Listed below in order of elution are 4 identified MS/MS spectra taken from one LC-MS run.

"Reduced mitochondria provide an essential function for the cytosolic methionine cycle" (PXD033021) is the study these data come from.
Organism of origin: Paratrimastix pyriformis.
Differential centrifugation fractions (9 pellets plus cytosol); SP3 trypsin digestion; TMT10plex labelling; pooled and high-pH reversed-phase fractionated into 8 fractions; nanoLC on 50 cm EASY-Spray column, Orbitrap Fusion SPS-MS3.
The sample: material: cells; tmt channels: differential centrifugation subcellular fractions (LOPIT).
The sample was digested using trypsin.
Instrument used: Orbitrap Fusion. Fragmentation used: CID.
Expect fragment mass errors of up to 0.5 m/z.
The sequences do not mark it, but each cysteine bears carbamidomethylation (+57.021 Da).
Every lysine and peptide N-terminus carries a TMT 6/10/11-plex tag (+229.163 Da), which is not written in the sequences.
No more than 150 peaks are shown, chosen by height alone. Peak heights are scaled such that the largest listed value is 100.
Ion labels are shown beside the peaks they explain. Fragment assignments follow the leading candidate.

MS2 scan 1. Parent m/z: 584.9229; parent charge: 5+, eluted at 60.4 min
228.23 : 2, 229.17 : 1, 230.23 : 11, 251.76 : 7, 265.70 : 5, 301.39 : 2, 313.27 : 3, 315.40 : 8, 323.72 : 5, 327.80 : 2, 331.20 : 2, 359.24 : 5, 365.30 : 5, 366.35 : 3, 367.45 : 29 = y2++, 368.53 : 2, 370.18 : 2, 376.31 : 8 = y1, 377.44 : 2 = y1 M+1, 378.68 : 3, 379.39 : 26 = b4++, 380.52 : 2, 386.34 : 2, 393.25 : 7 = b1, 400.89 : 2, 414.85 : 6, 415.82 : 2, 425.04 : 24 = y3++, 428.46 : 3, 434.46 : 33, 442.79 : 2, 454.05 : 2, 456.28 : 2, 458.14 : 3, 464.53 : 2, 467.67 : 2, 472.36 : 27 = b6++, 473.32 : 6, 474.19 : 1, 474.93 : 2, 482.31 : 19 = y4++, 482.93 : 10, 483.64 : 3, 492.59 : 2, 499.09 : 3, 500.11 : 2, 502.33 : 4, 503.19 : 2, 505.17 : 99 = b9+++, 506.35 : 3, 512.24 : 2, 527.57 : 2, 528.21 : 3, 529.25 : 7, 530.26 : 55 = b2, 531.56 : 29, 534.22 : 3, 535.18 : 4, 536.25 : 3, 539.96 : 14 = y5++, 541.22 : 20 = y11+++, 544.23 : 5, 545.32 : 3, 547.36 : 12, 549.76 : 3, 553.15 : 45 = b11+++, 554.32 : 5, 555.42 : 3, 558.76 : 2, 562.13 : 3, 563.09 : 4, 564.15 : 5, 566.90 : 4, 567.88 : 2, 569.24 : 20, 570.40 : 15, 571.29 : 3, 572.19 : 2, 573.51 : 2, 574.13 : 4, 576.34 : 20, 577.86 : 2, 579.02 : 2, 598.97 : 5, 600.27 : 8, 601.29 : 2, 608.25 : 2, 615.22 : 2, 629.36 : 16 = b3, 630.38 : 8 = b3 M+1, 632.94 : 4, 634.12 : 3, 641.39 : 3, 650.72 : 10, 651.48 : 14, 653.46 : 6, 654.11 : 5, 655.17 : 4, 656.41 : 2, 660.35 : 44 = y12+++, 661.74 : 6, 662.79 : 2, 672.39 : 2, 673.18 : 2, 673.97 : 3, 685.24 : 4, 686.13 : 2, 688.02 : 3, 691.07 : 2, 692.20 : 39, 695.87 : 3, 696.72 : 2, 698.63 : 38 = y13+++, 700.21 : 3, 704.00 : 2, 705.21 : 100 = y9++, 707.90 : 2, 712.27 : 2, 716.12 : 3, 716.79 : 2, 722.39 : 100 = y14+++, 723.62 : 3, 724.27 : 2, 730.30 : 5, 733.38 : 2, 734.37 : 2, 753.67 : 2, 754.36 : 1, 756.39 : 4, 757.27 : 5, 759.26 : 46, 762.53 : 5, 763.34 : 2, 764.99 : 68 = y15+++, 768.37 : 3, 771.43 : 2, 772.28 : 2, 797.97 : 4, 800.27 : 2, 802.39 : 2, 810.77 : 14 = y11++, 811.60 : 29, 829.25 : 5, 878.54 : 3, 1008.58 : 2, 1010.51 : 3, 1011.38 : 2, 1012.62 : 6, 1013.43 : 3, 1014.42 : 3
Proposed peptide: YHVQADKPDSGVSDN[Deamidated]DKK
Confidence: 98%
Chemical formula: C116[13C]16H210N28[15N]4O41
Error: +1.1 ppm
Matched intensity: 54%
Species: Paratrimastix pyriformis
Residues the ladder does not order: P8-D9, S10-G11, V12-S13

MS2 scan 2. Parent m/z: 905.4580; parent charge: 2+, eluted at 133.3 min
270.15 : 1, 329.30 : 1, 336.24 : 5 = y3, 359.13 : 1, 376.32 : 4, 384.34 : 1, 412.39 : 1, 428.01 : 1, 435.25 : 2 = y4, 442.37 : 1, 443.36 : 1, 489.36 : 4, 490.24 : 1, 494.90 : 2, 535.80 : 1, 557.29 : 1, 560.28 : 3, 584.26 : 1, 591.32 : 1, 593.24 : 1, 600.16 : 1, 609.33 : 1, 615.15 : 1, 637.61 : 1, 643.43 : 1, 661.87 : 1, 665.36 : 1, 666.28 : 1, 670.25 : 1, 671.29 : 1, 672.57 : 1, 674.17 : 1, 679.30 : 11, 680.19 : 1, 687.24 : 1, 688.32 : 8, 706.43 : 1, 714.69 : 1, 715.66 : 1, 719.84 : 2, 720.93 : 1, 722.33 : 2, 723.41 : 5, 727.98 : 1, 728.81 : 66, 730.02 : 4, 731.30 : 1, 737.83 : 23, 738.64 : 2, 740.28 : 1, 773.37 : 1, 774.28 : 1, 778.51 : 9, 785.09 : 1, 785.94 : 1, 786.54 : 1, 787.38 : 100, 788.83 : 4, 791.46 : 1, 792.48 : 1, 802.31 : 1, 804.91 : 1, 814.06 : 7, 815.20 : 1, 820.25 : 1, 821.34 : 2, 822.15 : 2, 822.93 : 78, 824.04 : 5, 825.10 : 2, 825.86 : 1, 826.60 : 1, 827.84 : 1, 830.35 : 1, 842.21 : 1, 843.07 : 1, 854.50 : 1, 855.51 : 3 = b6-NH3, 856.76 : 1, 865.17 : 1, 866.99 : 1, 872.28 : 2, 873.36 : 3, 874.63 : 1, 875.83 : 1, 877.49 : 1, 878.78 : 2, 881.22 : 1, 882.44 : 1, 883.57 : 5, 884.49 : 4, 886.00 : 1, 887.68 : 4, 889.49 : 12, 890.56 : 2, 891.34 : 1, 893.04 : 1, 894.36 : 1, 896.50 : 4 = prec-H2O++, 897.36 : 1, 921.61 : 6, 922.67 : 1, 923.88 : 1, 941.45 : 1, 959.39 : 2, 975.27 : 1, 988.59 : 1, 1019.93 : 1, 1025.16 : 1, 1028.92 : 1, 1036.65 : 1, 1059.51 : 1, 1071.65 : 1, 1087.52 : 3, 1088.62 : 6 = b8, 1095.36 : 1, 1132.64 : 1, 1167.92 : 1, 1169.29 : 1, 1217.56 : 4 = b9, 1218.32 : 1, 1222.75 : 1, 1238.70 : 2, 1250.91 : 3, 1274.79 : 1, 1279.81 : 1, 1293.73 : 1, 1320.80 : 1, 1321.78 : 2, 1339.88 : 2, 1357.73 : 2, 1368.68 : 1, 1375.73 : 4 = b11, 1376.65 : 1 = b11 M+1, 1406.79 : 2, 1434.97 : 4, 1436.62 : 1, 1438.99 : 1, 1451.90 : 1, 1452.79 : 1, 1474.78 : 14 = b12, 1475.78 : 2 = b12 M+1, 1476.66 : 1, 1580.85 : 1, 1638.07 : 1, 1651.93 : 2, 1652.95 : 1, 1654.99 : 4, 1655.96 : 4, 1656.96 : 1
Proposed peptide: VLDNNSSEEGTVVAF
Confidence: 90%
Chemical formula: C75[13C]4H125N18[15N]O29
Error: +1.1 ppm
Matched intensity: 8%
Species: Paratrimastix pyriformis
Residues the ladder does not order: V1-E8, G10-T11, V13-F15

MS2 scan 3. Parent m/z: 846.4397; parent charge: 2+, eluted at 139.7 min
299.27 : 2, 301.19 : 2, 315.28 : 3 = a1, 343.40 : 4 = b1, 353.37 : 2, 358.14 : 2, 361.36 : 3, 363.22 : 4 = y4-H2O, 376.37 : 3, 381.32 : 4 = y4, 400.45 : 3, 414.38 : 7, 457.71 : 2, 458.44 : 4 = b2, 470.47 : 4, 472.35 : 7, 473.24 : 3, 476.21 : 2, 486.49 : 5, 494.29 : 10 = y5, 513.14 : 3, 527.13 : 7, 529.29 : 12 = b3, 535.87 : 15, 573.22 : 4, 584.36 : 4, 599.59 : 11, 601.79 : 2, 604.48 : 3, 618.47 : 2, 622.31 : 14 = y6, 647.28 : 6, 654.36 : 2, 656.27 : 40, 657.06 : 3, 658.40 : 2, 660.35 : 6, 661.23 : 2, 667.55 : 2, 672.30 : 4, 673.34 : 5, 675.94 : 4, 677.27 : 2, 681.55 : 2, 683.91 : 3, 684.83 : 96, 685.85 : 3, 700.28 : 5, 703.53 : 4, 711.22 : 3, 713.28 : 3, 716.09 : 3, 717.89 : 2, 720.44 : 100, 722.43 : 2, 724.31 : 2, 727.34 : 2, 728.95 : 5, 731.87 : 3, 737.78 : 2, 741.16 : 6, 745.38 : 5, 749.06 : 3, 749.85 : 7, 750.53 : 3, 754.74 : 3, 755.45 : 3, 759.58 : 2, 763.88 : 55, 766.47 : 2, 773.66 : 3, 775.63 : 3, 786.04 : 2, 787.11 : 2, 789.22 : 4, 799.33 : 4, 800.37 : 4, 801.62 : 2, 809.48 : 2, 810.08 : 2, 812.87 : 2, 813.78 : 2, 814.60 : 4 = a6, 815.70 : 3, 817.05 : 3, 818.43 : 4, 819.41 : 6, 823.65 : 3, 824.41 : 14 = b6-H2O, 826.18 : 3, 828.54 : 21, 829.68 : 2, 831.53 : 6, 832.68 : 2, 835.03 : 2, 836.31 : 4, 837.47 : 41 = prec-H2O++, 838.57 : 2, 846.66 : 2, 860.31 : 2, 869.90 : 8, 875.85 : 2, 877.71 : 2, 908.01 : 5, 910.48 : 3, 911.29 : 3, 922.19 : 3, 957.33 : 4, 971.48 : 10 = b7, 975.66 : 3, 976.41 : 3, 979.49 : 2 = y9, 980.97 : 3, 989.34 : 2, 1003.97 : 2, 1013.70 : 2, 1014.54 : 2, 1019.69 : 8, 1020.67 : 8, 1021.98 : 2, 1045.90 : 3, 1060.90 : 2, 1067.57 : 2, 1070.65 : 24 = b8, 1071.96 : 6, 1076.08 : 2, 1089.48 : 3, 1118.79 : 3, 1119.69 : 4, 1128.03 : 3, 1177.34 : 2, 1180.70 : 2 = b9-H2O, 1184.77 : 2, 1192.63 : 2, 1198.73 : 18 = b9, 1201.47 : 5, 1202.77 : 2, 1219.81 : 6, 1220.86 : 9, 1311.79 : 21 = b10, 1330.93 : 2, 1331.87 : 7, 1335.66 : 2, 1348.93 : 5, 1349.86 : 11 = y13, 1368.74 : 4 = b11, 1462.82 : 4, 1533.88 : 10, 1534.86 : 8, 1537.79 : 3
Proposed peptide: LDAPSEEVQLGASF
Confidence: 99%
Chemical formula: C72[13C]4H119N16[15N]O26
Error: +1.9 ppm
Matched intensity: 21%
Species: Paratrimastix pyriformis
Residues the ladder does not order: P4-S5, A12-F14

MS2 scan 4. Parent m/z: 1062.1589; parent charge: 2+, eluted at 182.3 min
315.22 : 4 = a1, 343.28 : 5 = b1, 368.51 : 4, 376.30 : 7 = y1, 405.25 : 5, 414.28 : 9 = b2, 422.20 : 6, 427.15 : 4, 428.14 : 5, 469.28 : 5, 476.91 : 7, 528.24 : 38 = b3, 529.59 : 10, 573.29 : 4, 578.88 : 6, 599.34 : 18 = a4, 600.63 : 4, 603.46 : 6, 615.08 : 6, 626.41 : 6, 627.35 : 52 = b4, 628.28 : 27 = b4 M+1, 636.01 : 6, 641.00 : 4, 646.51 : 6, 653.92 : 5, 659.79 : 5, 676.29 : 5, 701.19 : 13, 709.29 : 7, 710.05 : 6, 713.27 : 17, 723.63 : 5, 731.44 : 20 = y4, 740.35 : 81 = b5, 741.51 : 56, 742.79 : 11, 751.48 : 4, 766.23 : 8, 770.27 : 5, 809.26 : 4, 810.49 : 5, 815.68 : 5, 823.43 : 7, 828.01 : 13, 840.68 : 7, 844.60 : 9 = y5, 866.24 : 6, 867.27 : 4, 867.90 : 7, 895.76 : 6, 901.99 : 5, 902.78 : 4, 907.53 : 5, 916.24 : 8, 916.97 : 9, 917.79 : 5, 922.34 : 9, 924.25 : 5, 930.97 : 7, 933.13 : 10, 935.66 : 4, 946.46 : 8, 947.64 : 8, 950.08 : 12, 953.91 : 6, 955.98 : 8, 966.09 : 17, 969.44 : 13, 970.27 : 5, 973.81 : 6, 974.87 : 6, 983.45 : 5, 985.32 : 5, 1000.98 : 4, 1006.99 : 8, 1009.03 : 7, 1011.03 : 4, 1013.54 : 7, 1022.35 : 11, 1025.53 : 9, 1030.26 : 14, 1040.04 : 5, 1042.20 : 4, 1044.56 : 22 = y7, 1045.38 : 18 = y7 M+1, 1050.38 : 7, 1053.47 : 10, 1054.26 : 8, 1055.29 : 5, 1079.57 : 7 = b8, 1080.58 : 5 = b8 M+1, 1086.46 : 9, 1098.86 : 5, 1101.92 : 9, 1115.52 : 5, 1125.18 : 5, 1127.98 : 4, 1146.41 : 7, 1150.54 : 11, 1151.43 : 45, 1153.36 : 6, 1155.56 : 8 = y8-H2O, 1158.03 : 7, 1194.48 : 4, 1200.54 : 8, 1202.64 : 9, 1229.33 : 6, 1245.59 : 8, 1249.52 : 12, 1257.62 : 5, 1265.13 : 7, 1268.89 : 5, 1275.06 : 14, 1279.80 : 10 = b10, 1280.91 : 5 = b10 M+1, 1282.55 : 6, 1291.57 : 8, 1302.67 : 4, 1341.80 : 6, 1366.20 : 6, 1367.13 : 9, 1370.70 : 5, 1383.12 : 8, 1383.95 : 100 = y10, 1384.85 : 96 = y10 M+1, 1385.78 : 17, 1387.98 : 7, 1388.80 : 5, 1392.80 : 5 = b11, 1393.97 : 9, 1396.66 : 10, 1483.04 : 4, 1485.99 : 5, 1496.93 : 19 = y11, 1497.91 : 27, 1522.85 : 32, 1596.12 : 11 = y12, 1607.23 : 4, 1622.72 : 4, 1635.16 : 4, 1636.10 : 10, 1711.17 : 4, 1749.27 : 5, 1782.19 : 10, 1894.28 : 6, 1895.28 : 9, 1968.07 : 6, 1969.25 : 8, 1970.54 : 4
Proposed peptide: LANVIPLEQ[Deamidated]AIELLK
Confidence: 90%
Chemical formula: C93[13C]8H173N19[15N]2O27
Error: +0.6 ppm
Matched intensity: 36%
Residues the ladder does not order: P6-E8, Q9-A10, E12-L14